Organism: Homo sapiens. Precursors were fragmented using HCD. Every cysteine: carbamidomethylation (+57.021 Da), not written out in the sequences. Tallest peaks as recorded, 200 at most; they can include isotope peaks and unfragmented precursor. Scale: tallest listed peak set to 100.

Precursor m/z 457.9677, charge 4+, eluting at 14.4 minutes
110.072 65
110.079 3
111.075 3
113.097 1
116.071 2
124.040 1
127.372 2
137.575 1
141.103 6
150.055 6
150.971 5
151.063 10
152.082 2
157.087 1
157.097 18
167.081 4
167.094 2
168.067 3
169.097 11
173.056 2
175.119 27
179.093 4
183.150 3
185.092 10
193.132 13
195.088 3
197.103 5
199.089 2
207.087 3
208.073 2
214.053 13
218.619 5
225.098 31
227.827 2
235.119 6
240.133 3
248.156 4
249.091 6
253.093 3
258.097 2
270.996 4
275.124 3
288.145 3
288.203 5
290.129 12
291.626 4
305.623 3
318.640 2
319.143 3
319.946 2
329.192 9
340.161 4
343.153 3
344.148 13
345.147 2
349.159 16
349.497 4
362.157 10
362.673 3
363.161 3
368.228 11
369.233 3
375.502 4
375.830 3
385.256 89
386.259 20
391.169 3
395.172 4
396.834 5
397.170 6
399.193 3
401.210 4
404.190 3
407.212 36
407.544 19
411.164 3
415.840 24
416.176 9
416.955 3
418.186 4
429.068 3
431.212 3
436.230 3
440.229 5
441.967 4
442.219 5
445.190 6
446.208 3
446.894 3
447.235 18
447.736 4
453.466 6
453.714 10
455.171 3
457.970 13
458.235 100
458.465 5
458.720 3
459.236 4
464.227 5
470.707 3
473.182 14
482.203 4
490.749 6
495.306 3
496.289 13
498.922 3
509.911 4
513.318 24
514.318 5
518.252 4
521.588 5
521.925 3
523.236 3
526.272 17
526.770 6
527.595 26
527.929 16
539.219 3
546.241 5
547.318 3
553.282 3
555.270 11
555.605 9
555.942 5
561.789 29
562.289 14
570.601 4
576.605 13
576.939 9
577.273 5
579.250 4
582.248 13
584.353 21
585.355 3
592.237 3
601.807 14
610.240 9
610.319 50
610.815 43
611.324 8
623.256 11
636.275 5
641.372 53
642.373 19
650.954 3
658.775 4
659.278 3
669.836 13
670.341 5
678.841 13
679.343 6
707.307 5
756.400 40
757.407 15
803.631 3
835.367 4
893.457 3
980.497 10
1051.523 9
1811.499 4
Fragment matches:
imm. H: 110.07
imm. H isotope: 111.08
int PA-CO: 141.10
int PA: 169.10
int DG: 173.06
y1+: 175.12
b2-CH4SO+: 185.09
y3++: 193.13
int SH-CO: 197.10
int SH-H2O: 207.09
int SH: 225.10
int HP: 235.12
int PAA: 240.13
b2+: 249.09
int HD: 253.09
int HH: 275.12
y2+: 288.20
b5++: 305.62
int SHH-H2O: 344.15
b6-H2O++: 345.15
int SHH: 362.16
int SHH isotope: 363.16
y3-NH3+: 368.23
y3-NH3+ isotope: 369.23
y3+: 385.26
y3+ isotope: 386.26
b11+++: 396.83
b11+++ isotope: 397.17
y12+++: 407.21
y12+++ isotope: 407.54
int ASHD: 411.16
b12+++: 415.84
b12+++ isotope: 416.18
precursor-CH4SO++++: 441.97
precursor-CH4SO++++ isotope: 442.22
a4+: 445.19
y8++: 447.24
y8++ isotope: 447.74
precursor-H2O++++: 453.47
precursor-NH3++++: 453.71
b4-H2O+: 455.17
precursor++++: 457.97
int PAASH: 464.23
b4+: 473.18
b14+++: 482.20
y9++: 490.75
y4-H2O+: 495.31
y4-NH3+: 496.29
y4+: 513.32
y4+ isotope: 514.32
y10++: 526.27
y10++ isotope: 526.77
y15+++: 527.60
y15+++ isotope: 527.93
b5-CH4SO+: 546.24
y11++: 561.79
y11++ isotope: 562.29
y16+++: 576.61
y16+++ isotope: 576.94
y16+++ 2nd isotope: 577.27
int PAASHD: 579.25
a5+: 582.25
y5+: 584.35
y5+ isotope: 585.36
b5-H2O+: 592.24
y12-NH3++: 601.81
b5+: 610.24
y12++: 610.32
y12++ isotope: 610.82
b12++: 623.26
y6+: 641.37
y6+ isotope: 642.37
b13++: 658.78
b13++ isotope: 659.28
y13-H2O++: 669.84
y13-H2O++ isotope: 670.34
y13++: 678.84
y13++ isotope: 679.34
y7+: 756.40
y7+ isotope: 757.41
y8+: 893.46
y9+: 980.50
y10+: 1051.52
ID: TM(ox)SHHPAASHDGAQPLR (prob. 99%)
PTMs: oxidation on M2 | Molecular formula: C75H117N27O25S | Calculated monoisotopic mass: 1827.8435 Da | Error: -1.0 ppm | Matched intensity: 72% | Bonds covered: 15 of 16 | Residues the ladder does not order: S3-H4